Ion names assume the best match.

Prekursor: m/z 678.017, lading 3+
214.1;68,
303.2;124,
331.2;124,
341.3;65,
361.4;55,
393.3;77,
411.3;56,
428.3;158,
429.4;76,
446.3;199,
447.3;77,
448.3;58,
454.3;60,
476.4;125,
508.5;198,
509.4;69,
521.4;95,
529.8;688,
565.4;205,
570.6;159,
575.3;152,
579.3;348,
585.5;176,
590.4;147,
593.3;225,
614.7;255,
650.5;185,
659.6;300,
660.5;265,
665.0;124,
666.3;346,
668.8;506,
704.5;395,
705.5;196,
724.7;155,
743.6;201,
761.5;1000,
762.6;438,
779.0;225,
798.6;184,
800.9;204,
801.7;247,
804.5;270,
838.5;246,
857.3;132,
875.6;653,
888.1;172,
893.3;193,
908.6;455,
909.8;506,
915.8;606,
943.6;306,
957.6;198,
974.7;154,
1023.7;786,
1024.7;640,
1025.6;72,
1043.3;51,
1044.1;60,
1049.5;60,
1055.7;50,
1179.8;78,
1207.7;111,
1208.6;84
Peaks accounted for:
361.4: y3 +LTK
476.4: y4 +D
804.5: y7 +EQA
875.6: y8 +A
974.7: y9 +V
801.7: y15^2+
303.2: b2 +(cam)-MN
529.8: b9^2+
579.3: b10^2+ +V
614.7: b11^2+ +A
743.6: b13^2+ +EQ
779.0: b14^2+ +A
893.3: b16^2+ +DL
943.6: b17^2+ +T
Putative peptide: (cam)-MNKTDLINAVAEQADLTK [65%]; something unlisted [35%]

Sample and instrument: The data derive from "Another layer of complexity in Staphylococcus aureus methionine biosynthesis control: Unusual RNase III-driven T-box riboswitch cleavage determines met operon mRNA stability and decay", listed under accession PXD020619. The sample was taken from Staphylococcus aureus subsp. aureus str. Newman. Digested with trypsin. Low-resolution MS/MS; allow 0.5 m/z on fragment masses.